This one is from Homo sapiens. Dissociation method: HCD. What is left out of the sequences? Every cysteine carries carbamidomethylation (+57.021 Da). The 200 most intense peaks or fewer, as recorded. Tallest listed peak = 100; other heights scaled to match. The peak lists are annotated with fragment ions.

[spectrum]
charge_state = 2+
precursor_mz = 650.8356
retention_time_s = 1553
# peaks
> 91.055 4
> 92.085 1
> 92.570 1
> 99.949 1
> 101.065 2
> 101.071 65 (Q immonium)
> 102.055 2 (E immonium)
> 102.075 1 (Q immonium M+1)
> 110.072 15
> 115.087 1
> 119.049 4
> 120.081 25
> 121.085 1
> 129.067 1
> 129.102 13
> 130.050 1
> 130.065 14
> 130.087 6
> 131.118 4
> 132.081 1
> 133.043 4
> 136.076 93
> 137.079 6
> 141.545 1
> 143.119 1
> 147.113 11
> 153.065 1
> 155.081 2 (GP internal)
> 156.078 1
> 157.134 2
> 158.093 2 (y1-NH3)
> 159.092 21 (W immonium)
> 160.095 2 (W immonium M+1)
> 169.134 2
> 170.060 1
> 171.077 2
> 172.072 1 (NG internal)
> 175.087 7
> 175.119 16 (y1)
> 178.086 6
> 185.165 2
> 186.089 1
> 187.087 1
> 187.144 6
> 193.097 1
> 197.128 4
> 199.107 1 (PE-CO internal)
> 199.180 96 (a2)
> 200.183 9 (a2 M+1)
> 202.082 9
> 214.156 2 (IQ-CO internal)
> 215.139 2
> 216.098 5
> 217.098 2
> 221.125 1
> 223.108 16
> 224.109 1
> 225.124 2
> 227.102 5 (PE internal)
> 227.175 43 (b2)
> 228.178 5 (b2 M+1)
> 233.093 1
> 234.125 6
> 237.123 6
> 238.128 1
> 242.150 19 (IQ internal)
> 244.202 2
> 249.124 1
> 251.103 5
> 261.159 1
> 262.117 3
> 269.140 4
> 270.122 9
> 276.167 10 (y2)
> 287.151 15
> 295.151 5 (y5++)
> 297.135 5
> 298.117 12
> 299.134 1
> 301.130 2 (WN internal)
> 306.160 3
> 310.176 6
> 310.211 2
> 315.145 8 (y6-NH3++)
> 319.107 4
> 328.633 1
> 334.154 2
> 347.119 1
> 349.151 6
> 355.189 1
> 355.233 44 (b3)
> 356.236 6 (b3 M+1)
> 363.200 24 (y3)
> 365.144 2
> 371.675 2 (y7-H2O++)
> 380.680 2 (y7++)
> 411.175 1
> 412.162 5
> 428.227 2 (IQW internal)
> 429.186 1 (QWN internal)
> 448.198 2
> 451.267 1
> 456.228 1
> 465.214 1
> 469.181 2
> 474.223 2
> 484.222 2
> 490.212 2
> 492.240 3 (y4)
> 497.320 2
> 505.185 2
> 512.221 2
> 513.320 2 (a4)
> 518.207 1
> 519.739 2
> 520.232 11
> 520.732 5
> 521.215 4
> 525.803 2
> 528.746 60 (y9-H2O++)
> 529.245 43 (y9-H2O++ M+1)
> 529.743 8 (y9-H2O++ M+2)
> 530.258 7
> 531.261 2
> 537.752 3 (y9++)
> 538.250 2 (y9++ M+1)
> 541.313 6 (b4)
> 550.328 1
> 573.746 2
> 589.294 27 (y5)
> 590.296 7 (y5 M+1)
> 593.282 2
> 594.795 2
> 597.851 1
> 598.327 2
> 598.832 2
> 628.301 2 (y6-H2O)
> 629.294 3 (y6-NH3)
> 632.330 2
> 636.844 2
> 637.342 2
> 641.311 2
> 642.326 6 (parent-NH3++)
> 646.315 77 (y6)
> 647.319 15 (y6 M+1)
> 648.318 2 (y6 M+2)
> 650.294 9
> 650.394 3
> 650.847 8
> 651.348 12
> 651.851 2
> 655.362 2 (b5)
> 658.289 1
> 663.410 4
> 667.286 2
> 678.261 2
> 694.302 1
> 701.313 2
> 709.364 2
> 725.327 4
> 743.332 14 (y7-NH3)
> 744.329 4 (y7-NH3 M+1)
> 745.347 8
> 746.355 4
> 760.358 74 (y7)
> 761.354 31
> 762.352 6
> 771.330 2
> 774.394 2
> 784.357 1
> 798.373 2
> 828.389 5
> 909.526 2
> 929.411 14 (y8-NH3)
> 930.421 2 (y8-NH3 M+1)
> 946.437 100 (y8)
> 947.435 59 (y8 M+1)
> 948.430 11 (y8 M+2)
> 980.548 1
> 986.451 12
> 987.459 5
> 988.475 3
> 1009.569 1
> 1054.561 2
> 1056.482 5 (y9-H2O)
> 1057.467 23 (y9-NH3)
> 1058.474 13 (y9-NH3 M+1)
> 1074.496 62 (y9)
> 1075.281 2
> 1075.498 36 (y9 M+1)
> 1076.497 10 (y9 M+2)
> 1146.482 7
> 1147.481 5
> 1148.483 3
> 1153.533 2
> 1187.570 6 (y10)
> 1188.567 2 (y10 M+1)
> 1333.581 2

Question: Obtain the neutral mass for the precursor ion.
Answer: 1299.657 Da, i.e. (m/z − 1.00728) × 2.

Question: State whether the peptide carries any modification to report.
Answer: No, none to report.

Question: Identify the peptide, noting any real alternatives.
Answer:
- IIQWNGPESTR 99%

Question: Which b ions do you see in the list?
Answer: b2, b3, b4 and b5.